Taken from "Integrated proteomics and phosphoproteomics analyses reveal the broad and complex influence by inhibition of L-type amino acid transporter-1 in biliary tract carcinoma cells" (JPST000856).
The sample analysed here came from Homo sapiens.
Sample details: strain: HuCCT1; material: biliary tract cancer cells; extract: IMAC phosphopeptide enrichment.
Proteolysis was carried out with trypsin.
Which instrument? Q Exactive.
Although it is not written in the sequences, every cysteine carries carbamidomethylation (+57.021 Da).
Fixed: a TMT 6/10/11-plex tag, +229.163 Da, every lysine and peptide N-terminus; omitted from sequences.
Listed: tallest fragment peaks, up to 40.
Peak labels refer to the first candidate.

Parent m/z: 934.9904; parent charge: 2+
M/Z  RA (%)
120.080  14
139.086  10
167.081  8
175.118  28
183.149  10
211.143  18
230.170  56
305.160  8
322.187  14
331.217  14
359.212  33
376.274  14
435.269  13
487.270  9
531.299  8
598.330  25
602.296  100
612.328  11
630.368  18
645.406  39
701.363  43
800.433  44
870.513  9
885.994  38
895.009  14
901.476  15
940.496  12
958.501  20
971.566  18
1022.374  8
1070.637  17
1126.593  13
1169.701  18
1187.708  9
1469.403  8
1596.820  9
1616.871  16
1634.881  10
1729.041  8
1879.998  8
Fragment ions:
- 120.080: imm F
- 175.118: y1
- 183.149: internal-PL-CO
- 211.143: internal-PL
- 230.170: intact tag
- 305.160: y2-NH3
- 322.187: y2
- 331.217: a1
- 359.212: b1
- 435.269: y3
- 487.270: b2
- 602.296: b3
- 645.406: y5
- 701.363: b4
- 800.433: b5
- 870.513: y8-H3PO4
- 885.994: p-H3PO4^2
- 901.476: b6
- 940.496: b7-H2O
- 958.501: b7
- 971.566: y9-H3PO4
- 1070.637: y10-H3PO4
- 1126.593: b9-H3PO4
- 1169.701: y11-H3PO4
Peptide call: EQDVVTGVS(ph)PLLFR (very high)
PTMs: phosphorylation on S9
Error: +0.8 ppm
Intensity explained: 77%
Source protein: Microtubule-associated serine/threonine-protein kinase 2 (MAST2, Q6P0Q8)